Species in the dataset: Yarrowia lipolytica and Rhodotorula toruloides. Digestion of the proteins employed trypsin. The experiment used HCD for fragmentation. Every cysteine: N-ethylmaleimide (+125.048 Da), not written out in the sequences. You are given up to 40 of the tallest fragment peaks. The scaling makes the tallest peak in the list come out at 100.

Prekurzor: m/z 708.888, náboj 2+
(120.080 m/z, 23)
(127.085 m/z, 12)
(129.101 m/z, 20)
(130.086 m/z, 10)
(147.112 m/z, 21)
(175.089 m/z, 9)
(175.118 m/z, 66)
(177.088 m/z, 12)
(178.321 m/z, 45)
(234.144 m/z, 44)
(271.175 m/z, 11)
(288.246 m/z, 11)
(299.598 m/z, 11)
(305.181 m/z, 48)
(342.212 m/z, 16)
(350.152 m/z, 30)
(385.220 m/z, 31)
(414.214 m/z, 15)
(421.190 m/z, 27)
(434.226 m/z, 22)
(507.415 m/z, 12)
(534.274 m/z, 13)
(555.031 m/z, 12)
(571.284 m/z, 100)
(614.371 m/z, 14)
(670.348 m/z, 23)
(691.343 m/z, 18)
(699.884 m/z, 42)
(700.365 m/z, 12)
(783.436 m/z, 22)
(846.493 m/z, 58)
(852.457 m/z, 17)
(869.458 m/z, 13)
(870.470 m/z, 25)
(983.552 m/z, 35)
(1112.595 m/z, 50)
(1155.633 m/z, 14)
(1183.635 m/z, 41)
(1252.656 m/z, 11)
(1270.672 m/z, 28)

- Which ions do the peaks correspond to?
  * 129.10 = y1-H2O
* 130.09 = y1-NH3
* 147.11 = y1
* 234.14 = y2
* 305.18 = y3
* 385.22 = b3
* 434.23 = y4
* 571.28 = b5
* 670.35 = b6
* 699.88 = p-H2O²⁺
* 700.37 = p-NH3²⁺
* 783.44 = b7
* 846.49 = y8
* 852.46 = b8-H2O
* 870.47 = b8
* 983.55 = b9
* 1112.60 = b10
* 1155.63 = a11
* 1183.64 = b11
* 1252.66 = b12-H2O
* 1270.67 = b12

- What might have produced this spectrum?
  {"RLDADVISIEASK": 0.99}

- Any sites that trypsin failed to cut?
  1 missed: after R1.

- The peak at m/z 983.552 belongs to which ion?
  m/z 983.552 is assigned as b9, that is, the first 9 residues (RLDADVISI), charge 1+.

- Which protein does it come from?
  5-methyltetrahydropteroyltriglutamate--homocysteine S-methyltransferase (Rt10032_c10g4171, A0A511KL18, Rhodotorula toruloides), residues 672 to 684 (other genes whose proteins hold it: 3).